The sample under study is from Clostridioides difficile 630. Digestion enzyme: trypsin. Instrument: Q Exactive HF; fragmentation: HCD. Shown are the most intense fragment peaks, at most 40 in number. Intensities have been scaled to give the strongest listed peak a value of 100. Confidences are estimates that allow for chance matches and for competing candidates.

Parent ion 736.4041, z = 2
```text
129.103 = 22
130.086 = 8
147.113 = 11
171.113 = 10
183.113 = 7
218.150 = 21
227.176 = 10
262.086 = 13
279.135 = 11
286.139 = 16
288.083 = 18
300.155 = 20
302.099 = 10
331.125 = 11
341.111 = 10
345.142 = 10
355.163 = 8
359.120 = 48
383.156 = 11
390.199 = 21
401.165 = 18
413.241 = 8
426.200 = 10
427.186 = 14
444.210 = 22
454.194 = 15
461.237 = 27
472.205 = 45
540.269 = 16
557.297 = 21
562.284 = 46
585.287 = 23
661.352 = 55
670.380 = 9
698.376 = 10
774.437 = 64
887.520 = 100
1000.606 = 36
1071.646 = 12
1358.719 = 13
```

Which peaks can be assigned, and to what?
m/z 147.113: y1
m/z 218.150: y2
m/z 390.199: y4
m/z 461.237: y5
m/z 562.284: y6
m/z 661.352: y7
m/z 774.437: y8
m/z 887.520: y9
m/z 1000.606: y10
m/z 1071.646: y11
m/z 1358.719: y14
m/z 171.113: b2
m/z 286.139: b3
m/z 401.165: b4
m/z 472.205: b5
m/z 585.287: b6
m/z 698.376: b7
m/z 129.103: y1-H2O
m/z 130.086: y1-NH3
m/z 444.210: y5-NH3
m/z 383.156: b4-H2O
m/z 454.194: b5-H2O
m/z 557.297: a6
m/z 670.380: a7
m/z 227.176: int. IL
m/z 288.083: int. GDD
m/z 300.155: int. DAI
m/z 302.099: int. DDA
m/z 345.142: int. TAGD
m/z 359.120: int. GDDA
m/z 413.241: int. DAIL

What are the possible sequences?
1. IGDDAILIVTAGDAK: 0.99

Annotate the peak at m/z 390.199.
m/z: 390.199 | Ion: y4 | Description: the last 4 residues (GDAK), charge 1+

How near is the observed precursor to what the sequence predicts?
Calculated m/z 736.4038 implies an error of +0.5 ppm.